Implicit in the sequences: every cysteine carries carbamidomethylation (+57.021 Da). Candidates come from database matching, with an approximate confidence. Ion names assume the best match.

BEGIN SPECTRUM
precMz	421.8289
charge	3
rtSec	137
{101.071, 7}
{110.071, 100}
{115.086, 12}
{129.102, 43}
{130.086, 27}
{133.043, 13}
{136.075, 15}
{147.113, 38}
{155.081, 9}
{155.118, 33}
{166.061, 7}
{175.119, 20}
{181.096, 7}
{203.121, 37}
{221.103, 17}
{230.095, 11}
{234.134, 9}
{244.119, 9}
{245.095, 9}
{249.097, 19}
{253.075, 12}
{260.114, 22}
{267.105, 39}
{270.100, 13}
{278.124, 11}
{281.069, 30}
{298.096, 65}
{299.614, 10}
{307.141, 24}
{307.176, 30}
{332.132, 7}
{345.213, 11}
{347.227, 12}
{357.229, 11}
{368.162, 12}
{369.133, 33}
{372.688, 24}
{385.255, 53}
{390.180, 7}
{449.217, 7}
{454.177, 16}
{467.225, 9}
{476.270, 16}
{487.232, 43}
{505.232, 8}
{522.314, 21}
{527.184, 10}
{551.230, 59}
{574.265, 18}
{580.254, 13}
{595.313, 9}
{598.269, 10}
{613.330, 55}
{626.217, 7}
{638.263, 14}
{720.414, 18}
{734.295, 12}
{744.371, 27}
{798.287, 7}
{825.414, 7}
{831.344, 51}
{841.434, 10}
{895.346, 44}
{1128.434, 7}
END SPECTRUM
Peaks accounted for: 147.113 = y1 +K, 307.141 = y2 +C, 454.177 = y3 +M[Oxidation], 551.230 = y4 +P, 638.263 = y5 +S, 798.287 = y6 +C, 895.346 = y7 +P, 369.133 = b3 +ACH, 626.217 = b5 +PC, 129.102 = y1-H2O, 130.086 = y1-NH3, 390.180 = y3-CH4SO, 487.232 = y4-CH4SO, 574.265 = y5-CH4SO, 734.295 = y6-CH4SO, 831.344 = y7-CH4SO, 1128.434 = y9-CH4SO, 110.071 = imm H, 133.043 = imm C(cam)
Rank 1: ACHPCSPM[Oxidation]CK
Confidence: 0.99
Runners-up: none
Modifications: oxidation on M8
Mass error: -1.3 ppm
Residues the ladder does not order: A1-H3

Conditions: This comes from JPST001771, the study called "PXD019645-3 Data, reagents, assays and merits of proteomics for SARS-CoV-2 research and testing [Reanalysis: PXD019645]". Recorded for this sample: material: cells. The digest was prepared with trypsin. Mass spectrometer used: Orbitrap Fusion Lumos.